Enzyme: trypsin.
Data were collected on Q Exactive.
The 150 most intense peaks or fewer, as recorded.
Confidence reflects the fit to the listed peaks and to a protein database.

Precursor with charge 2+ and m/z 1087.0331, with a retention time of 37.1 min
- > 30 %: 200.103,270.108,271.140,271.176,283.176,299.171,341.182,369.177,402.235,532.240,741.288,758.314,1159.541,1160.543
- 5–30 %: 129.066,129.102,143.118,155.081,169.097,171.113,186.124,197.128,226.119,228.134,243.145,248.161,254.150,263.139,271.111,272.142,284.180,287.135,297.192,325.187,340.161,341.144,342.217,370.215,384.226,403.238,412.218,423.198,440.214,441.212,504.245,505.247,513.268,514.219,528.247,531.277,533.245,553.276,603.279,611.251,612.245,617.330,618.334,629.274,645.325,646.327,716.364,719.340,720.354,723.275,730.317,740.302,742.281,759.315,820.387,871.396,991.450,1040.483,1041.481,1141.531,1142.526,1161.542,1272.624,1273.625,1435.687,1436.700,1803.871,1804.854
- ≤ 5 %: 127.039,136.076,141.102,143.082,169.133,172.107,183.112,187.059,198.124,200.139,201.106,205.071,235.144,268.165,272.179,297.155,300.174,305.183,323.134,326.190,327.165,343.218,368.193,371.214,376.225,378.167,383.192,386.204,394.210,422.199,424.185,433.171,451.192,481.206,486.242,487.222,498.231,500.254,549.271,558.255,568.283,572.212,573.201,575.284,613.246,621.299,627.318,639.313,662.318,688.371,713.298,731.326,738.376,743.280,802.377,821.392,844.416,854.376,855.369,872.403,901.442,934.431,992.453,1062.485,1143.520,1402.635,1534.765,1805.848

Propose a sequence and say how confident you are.
AGAVAPGDVYIPAGNTGMEPGKT
P(correct): 99%

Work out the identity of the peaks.
248.16 = y2 +KT; 305.18 = y3 +G; 402.24 = y4 +P; 531.28 = y5 +E; 662.32 = y6 +M; 719.34 = y7 +G; 820.39 = y8 +T; 934.43 = y9 +N; 991.45 = y10 +G; 1062.49 = y11 +A; 1159.54 = y12 +P; 1272.62 = y13 +I; 1435.69 = y14 +Y; 1534.77 = y15 +V; 1803.87 = y18 +PGD; 129.07 = b2 +AG; 200.10 = b3 +A; 299.17 = b4 +V; 639.31 = b8; 738.38 = b9 +V; 901.44 = b10 +Y; 384.23 = y4-H2O; 513.27 = y5-H2O; 802.38 = y8-H2O; 1141.53 = y12-H2O; 621.30 = b8-H2O; 172.11 = a3; 271.18 = a4; 226.12 = APG internal; 228.13 = GAV internal; 268.17 = VAP internal; 270.11 = PGD internal; 283.18 = PGK internal; 325.19 = VAPG internal; 340.16 = PAGN internal; 341.14 = APGD internal; 369.18 = PGDV internal; 376.23 = VYI internal; 378.17 = DVY internal; 412.22 = EPGK internal; 441.21 = PAGNT internal; 498.23 = PAGNTG internal; 532.24 = PGDVY internal; 645.33 = PGDVYI internal; 136.08 = imm. Y; 201.11 = b3 iso1; 271.11 = PGD internal iso1; 272.18 = a4 iso1; 284.18 = PGK internal iso1; 300.17 = b4 iso1; 326.19 = VAPG internal iso1; 403.24 = y4 iso1; 533.25 = PGDVY internal iso1; 646.33 = PGDVYI internal iso1; 821.39 = y8 iso1; 992.45 = y10 iso1; 1142.53 = y12-H2O iso1; 1143.52 = y12-H2O iso2; 1160.54 = y12 iso1; 1161.54 = y12 iso2; 1273.63 = y13 iso1; 1436.70 = y14 iso1

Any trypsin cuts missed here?
Yes, 1; the enzyme did not cut after K22.

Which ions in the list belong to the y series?
y2, y3, y4, y5, y6, y7, y8, y9, y10, y11, y12, y13, y14, y15 and y18.